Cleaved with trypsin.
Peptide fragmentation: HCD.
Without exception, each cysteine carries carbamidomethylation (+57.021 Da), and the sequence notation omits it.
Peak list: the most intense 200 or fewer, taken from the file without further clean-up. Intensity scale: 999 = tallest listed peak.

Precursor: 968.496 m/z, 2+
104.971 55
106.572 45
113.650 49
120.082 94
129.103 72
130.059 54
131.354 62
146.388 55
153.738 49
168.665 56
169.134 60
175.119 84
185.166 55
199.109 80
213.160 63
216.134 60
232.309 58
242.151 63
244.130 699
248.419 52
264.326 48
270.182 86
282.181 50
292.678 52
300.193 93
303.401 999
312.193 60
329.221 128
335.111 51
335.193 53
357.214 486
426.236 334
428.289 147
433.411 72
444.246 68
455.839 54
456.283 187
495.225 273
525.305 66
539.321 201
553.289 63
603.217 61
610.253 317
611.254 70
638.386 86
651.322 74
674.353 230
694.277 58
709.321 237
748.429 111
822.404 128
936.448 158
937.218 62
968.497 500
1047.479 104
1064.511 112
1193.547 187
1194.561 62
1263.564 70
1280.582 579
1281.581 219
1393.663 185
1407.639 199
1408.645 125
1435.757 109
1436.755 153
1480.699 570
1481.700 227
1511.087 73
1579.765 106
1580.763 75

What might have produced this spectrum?
SGVLVSLSEQNLVDCSTK (0.99)

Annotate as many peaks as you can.
y3 335.19, y4 495.23, y5 610.25, y6 709.32, y7 822.40, y8 936.45, y9 1064.51, y10 1193.55, y11 1280.58, y12 1393.66, y13 1480.70, y14 1579.77, b3 244.13, b4 357.21, b5 456.28, y1-H2O 129.10, y9-NH3 1047.48, y11-NH3 1263.56, b6-H2O 525.31, b7-H2O 638.39, a3 216.13, a4 329.22, a5 428.29, precursor 2+ 968.50, internal VL-CO 185.17, internal VL 213.16, internal GVL 270.18, internal LVS-H2O 282.18, internal LVS 300.19, y5 13C 611.25, y11 13C 1281.58, y13 13C 1481.70, y14 13C 1580.76

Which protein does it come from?
Cathepsin L1 (CtsL1, Q95029), residues 195 to 212; the same sequence is also encoded elsewhere (other genes: 1).

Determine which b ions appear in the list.
b3, b4 and b5.

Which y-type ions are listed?
y3, y4, y5, y6, y7, y8, y9, y10, y11, y12, y13 and y14.

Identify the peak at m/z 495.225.
m/z: 495.225 | Ion: y4 | Description: the last 4 residues (CSTK), charge 1+